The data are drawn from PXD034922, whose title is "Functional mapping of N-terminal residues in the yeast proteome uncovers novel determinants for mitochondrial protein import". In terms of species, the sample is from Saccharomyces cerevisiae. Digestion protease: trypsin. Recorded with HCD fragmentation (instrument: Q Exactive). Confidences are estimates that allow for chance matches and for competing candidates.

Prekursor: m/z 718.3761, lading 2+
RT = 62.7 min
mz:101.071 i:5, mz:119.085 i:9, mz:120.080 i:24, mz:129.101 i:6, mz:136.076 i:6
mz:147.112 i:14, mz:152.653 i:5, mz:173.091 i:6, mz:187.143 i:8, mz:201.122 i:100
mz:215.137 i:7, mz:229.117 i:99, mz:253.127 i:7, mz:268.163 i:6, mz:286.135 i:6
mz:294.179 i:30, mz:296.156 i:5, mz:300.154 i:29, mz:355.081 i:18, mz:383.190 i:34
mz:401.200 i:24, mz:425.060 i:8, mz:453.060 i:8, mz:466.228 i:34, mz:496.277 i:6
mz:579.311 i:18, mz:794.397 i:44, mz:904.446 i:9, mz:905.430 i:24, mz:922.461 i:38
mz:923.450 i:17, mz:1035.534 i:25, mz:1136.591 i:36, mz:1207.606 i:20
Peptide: DLATLQSQIGDFK
ID confidence: 0.99
Modifications: none | Elemental formula: C63H102N16O22 | Calculated monoisotopic mass: 1434.7355 Da | Bonds covered: 9 of 12 | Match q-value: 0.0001 | From protein: N-terminal acetyltransferase A complex subunit NAT1 (NAT1, P12945) | Protein positions: 130-142 | Organism: Saccharomyces cerevisiae | Measured neutral mass: 1434.738 Da | Stretches of unproven order: D1-L2, S7-Q8, G10-D11
Ion assignments: a2 (201.122), b2 (229.117), y7 (794.397), y8 (922.461), y10 (1136.591), b4-18 (383.190), y4 (466.228), y2 (294.179), b3 (300.154), y9 (1035.534), b4 (401.200), Imm-F (120.080), y8-17 (905.430), y5 (579.311), y1 (147.112), y8-18 (904.446), int. TL-28 (187.143), int. TL (215.137), b5-18 (496.277), int. AT (173.091), y1-18 (129.101), Imm-Q (101.071)